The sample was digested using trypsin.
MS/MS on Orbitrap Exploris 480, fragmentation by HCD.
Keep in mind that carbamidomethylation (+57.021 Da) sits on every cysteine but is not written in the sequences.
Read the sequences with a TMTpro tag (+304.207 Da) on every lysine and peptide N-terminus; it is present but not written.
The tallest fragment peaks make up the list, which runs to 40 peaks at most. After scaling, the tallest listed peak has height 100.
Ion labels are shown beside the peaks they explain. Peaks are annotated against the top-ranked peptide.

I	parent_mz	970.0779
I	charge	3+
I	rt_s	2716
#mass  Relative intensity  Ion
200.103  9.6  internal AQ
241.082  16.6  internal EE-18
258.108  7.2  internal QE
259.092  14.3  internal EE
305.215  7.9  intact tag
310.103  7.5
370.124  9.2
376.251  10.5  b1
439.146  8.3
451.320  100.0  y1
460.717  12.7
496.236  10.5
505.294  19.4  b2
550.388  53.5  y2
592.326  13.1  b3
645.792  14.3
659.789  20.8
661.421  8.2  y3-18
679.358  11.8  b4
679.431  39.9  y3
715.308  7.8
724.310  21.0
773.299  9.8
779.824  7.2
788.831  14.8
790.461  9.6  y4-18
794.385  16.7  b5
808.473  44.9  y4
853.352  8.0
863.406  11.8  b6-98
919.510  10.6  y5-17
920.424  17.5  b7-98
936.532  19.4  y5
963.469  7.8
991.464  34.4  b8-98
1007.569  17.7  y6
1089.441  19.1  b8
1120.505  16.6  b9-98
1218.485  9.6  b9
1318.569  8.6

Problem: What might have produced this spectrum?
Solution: AESSDS(ph)GAES(ph)EEEEAQEEVK, 99%

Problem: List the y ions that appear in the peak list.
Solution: y1, y2, y3, y4, y5 and y6.